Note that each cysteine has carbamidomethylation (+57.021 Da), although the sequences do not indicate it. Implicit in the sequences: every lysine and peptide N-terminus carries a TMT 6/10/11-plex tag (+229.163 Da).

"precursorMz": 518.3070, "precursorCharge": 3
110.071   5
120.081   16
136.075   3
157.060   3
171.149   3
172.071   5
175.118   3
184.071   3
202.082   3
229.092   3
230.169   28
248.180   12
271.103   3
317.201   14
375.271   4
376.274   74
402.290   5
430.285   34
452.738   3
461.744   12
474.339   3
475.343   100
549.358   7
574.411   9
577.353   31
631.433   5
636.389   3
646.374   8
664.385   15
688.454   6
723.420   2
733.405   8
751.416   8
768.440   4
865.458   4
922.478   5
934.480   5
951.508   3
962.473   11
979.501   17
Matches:
1. SLFSSNGGVVK [99%]
Mods: only the fixed ones
Molecular formula: C64[13C]8H119N15[15N]2O20
Calculated mass: 1551.9026 Da
Mass error: -2.2 ppm
Matched intensity: 87%
Bonds covered: 10 of 10
Protein match: Polypyrimidine tract-binding protein 1 (Ptbp1, P17225)
Neutral mass: 1551.899 Da
Residues the ladder does not order: none
Matched peaks:
| m/z | ion |
|---|---|
| 120.081 | imm F |
| 172.071 | internal NG |
| 184.071 | internal SN-H2O |
| 202.082 | internal SN |
| 229.092 | internal NGG |
| 230.169 | cleaved tag |
| 317.201 | b1+ |
| 376.274 | y1+ |
| 402.290 | a2+ |
| 430.285 | b2+ |
| 475.343 | y2+ |
| 549.358 | a3+ |
| 574.411 | y3+ |
| 577.353 | b3+ |
| 631.433 | y4+ |
| 636.389 | a4+ |
| 646.374 | b4-H2O+ |
| 664.385 | b4+ |
| 688.454 | y5+ |
| 723.420 | a5+ |
| 733.405 | b5-H2O+ |
| 751.416 | b5+ |
| 865.458 | b6+ |
| 922.478 | b7+ |
| 951.508 | a8+ |
| 962.473 | b8-NH3+ |
| 979.501 | b8+ |

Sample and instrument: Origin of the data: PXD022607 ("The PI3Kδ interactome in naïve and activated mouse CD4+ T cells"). Biological source: Mus musculus. Conditions of this sample: material: CD4+ T cell blasts; extract: streptavidin affinity purification; mixed: p110δ-AviTag vs control pull-down, unstimulated vs TCR-stimulated. The proteins had been digested by trypsin. Fragmentation by HCD; spectra measured on Q Exactive Plus.